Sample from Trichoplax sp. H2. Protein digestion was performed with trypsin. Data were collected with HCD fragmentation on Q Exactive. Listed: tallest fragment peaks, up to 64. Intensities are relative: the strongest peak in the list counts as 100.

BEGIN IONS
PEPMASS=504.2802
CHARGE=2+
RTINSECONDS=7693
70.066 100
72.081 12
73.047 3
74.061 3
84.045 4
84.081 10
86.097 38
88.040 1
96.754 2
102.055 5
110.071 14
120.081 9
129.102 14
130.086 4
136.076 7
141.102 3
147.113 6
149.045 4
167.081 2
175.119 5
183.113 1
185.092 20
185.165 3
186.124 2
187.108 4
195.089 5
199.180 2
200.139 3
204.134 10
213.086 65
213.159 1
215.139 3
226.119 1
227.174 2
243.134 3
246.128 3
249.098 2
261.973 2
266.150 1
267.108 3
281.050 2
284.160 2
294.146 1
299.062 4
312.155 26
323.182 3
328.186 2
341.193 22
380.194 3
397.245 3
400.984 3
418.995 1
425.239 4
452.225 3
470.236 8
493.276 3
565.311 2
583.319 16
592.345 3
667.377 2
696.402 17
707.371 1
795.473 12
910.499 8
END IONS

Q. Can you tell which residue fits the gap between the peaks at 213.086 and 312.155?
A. The peaks are 99.069 apart, matching valine (V) with residue mass 99.068.

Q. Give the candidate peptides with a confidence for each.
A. PDVLLEHGK 0.99

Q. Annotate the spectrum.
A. 70.066 is Imm-P, 72.081 is Imm-V, 84.045 is Imm-E-H2O, 84.081 is Imm-K-NH3, 86.097 is Imm-L/I, 88.040 is Imm-D, 102.055 is Imm-E, 110.071 is Imm-H, 129.102 is y1-H2O, 130.086 is y1-NH3, 147.113 is y1, 185.092 is a2, 185.165 is VL-CO internal, 186.124 is y2-H2O, 187.108 is y2-NH3, 195.089 is HG internal, 199.180 is LL-CO internal, 204.134 is y2, 213.086 is b2, 213.159 is VL internal, 215.139 is LE-CO internal, 227.174 is LL internal, 243.134 is LE internal, 249.098 is EH-H2O internal, 267.108 is EH internal, 284.160 is a3, 294.146 is b3-H2O, 312.155 is b3, 323.182 is y3-H2O, 328.186 is DVL internal, 341.193 is y3, 380.194 is LEH internal, 397.245 is a4, 425.239 is b4, 452.225 is y4-H2O, 470.236 is y4, 493.276 is LLEH internal, 565.311 is y5-H2O, 583.319 is y5, 696.402 is y6, 795.473 is y7, 910.499 is y8

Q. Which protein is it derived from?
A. Citrate synthase (TRIADDRAFT_54073, B3RR13, Trichoplax adhaerens), residues 402 to 410.

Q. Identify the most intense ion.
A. The peak at m/z 70.066 is the ion Imm-P, which here means the immonium ion of proline.